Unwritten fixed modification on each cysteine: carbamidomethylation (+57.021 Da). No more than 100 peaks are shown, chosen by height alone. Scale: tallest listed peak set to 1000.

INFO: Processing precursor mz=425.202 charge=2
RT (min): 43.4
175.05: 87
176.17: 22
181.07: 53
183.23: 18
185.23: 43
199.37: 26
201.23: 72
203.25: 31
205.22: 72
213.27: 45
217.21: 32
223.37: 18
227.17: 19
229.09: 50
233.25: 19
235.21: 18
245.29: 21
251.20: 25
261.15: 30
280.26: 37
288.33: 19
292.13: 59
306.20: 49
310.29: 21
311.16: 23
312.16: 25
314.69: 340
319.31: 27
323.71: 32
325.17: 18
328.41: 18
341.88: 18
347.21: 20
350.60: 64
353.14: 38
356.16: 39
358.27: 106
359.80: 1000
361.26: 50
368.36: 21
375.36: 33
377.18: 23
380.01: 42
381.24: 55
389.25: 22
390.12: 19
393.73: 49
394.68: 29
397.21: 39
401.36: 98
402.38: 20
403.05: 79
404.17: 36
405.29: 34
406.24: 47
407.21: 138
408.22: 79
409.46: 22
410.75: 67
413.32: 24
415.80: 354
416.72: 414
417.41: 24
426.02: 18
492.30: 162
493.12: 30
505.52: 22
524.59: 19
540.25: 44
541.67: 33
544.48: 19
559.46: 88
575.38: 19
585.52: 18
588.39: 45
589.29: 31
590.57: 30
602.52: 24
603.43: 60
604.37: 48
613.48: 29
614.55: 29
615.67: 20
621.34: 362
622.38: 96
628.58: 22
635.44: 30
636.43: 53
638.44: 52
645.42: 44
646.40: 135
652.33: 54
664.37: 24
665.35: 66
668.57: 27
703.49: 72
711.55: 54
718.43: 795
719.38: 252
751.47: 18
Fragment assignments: 359.80: y6²⁺, 718.43: y6, 621.34: y5, 415.80: parent-H2O²⁺, 719.38: y6 13C, 492.30: y4, 358.27: b3, 622.38: y5 13C, 175.05: y1, 201.23: a2, 229.09: b2, 306.20: y2, 405.29: y3, 493.12: y4 13C
Putative peptide: MPESVMR
Certainty: 0.98
Modifications: none
Calculated mass: 848.3884 Da
Intensity explained: 46%
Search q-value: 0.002
Source protein: Aminotransferase, class V (MXAN_5155, Q1D215)
Location: 244-250
Order not fixed by the main ion series: none

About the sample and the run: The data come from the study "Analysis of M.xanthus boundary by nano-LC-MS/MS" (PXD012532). The origin of the sample is Myxococcus xanthus DK 1622. Proteins were cut into peptides with trypsin. Data were collected with CID fragmentation on LTQ Orbitrap Velos. Fragment masses are of low resolution, good to about 0.5 m/z.